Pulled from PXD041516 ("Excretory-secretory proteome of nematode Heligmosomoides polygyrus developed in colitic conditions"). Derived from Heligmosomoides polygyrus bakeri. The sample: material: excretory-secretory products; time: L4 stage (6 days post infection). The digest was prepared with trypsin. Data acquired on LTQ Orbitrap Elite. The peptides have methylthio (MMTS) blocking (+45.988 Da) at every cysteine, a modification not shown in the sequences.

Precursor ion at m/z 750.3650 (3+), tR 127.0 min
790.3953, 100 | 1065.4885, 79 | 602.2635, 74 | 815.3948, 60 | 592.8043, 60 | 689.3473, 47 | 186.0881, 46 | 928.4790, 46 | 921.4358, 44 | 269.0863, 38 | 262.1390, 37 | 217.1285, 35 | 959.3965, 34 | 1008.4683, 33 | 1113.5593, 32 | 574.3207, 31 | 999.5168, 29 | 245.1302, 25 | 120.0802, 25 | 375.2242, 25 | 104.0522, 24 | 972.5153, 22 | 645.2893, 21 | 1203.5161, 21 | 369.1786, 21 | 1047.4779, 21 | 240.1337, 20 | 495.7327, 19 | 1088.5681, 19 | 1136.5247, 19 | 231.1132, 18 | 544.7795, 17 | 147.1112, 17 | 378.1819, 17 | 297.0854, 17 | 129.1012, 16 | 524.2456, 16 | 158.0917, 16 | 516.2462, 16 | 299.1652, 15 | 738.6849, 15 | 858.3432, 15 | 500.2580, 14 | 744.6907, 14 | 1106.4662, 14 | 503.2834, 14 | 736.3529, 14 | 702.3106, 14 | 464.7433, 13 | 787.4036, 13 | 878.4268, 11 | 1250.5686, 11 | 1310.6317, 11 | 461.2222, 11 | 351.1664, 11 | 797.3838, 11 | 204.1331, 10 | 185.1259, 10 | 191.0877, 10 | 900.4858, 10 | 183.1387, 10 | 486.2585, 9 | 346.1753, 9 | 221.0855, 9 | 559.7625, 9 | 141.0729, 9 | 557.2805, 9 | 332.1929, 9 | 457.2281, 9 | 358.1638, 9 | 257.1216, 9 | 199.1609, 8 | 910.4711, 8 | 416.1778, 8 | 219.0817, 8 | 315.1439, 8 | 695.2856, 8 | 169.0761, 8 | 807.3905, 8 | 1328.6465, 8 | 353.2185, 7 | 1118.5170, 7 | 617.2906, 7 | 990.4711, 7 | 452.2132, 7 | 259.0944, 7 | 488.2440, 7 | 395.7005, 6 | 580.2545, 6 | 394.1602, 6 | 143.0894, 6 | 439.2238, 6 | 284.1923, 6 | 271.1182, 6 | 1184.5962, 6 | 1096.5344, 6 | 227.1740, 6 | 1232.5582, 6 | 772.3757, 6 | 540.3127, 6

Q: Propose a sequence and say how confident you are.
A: [Gln->pyro-Glu]-QKEFEGLLANAGSMTDAQIDK
Reliability: confident, 99%

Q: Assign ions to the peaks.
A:
- M immonium, 104.0522
- F immonium, 120.0802
- y1-18, 129.1012
- y1, 147.1112
- int(AN-28), 158.0917
- int(AN), 186.0881
- int(SM), 219.0817
- int(LL), 227.1740
- b2, 240.1337
- y2, 262.1390
- b3-18, 351.1664
- b3, 369.1786
- y3, 375.2242
- y7^2, 395.7005
- int(TDAQ), 416.1778
- y8-18^2, 452.2132
- y8^2, 461.2222
- b8^2, 464.7433
- y4-17, 486.2585
- y9-18^2, 495.7327
- b9^2, 500.2580
- y4, 503.2834
- b4, 516.2462
- y10-18^2, 524.2456
- b10^2, 557.2805
- y11-18^2, 559.7625
- y5, 574.3207
- b11^2, 592.8043
- a5, 617.2906
- b5, 645.2893
- y6, 689.3473
- b6, 702.3106
- precursor-17^3, 744.6907
- a7, 787.4036
- y7, 790.3953
- b7-18, 797.3838
- b7, 815.3948
- a8, 900.4858
- b8-18, 910.4711
- y8, 921.4358
- b8, 928.4790
- b9, 999.5168
- y9, 1008.4683
- y10-18, 1047.4779
- y10, 1065.4885
- b10-17, 1096.5344
- b10, 1113.5593
- y11-18, 1118.5170
- y11, 1136.5247
- b11, 1184.5962
- y12-18, 1232.5582
- y12, 1250.5686
- b13-18, 1310.6317
- b13, 1328.6465